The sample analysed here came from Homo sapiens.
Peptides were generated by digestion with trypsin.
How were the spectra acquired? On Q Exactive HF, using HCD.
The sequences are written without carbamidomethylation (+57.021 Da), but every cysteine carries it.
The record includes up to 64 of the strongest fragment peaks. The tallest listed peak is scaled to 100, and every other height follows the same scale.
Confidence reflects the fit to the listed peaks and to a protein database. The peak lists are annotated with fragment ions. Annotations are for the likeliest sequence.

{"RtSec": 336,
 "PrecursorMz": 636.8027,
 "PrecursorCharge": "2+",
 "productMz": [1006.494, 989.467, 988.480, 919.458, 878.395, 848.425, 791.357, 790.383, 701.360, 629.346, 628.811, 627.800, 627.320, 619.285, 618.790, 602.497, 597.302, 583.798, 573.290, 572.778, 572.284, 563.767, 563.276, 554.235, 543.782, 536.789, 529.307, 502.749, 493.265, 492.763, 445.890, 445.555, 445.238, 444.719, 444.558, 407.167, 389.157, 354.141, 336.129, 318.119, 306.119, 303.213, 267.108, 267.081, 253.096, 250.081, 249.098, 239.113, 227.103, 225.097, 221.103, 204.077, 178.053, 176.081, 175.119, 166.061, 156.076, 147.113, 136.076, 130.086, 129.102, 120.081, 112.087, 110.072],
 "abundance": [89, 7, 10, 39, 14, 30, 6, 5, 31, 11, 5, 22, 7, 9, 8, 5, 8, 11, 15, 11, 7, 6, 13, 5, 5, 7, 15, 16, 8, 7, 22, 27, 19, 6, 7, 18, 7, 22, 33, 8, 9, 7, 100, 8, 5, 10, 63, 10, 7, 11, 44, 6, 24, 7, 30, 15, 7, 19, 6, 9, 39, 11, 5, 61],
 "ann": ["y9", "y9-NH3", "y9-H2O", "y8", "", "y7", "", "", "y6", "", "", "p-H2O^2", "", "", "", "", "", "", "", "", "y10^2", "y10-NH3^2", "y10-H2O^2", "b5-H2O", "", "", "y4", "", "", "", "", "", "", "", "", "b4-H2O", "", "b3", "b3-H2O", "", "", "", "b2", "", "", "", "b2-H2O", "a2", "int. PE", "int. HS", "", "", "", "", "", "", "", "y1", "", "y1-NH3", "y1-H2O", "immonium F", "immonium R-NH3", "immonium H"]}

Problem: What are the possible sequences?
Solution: EHSAFGDRPEK (prob. 99%)

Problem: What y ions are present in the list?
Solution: y1, y4, y6, y7, y8, y9 and y10.

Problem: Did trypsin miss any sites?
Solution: Zero.

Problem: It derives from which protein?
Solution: Protein transport protein Sec16A (SEC16A, O15027), residues 1303 to 1313.